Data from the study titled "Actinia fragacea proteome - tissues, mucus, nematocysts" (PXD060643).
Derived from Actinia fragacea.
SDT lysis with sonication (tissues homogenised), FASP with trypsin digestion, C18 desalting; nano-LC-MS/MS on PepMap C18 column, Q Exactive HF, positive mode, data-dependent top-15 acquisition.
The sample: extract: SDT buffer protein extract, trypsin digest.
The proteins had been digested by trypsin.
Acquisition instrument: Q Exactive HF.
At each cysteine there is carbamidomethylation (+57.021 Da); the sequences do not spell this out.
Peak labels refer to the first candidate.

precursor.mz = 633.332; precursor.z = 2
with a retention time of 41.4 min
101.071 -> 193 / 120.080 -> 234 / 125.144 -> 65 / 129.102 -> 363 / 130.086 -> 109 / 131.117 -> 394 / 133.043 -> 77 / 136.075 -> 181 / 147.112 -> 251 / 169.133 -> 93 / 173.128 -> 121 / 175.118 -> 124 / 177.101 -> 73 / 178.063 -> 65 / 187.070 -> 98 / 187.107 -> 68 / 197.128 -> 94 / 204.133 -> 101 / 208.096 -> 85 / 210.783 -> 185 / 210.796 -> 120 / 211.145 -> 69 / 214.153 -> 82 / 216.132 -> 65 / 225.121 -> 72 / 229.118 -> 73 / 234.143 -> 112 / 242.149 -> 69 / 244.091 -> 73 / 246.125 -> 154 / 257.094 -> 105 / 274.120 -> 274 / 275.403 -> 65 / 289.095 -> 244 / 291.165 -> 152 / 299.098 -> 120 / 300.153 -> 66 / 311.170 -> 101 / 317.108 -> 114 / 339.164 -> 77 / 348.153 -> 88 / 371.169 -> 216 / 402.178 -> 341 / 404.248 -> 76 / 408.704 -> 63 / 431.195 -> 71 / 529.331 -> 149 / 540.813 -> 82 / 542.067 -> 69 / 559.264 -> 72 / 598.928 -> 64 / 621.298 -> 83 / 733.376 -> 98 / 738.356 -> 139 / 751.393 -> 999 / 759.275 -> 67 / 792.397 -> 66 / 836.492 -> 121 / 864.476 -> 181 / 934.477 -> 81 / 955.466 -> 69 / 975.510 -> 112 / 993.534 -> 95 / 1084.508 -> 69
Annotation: y1 +K (147.112), y2 +G (204.133), y3 +S (291.165), y4 +L (404.248), y7 +PSY (751.393), y8 +I (864.476), b2 +IC (274.120), b3 +Q (402.178), y1-H2O (129.102), y1-NH3 (130.086), y2-NH3 (187.107), y9-NH3 (975.510), a2 (246.125), internal-PSY (348.153), immonium Q (101.071), immonium C(cam) (133.043), immonium Y (136.075)
Top hit: ICQIPSYLSGK (99%)
Modifications: only the fixed ones
Calculated mass: 1264.6486 Da
Matched intensity: 43%
Cleavages seen: 7 of 10
Protein match: Betaine--homocysteine S-methyltransferase 1-like isoform X1 (LOC116297504, A0A6P8I1E8)
Location: 115-125
Residues the ladder does not order: I1-C2, P5-Y7